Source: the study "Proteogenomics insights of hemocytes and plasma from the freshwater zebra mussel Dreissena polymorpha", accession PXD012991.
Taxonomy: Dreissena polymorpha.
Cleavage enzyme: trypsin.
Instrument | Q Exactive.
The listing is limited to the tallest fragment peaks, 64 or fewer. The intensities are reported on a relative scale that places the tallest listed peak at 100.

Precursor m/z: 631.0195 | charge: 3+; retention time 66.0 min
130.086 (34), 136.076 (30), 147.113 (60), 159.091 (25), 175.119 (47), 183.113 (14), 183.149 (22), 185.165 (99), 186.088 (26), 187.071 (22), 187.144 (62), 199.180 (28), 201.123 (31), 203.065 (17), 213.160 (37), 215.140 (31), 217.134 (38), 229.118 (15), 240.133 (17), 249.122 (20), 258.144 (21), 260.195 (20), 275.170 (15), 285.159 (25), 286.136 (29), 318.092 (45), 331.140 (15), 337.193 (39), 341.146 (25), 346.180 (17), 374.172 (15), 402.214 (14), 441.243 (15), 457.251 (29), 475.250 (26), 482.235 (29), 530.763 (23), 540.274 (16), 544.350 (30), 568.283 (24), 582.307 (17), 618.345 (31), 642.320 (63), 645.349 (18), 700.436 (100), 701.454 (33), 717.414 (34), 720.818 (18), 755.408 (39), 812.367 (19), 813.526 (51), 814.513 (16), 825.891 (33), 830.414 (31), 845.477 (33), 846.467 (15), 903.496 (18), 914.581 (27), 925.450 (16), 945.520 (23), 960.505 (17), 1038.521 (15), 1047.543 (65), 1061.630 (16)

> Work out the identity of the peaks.
y1-NH3	130.086
y1	147.113
y2	260.195
PFE internal	374.172
b4	457.251
b9-H2O²⁺	530.763
y5	544.350
y7	700.436
y8	813.526
b7	830.414
y9	914.581
y10	1061.630

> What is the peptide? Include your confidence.
DRGKPFEFTIGVGQVIK
Reliability: firm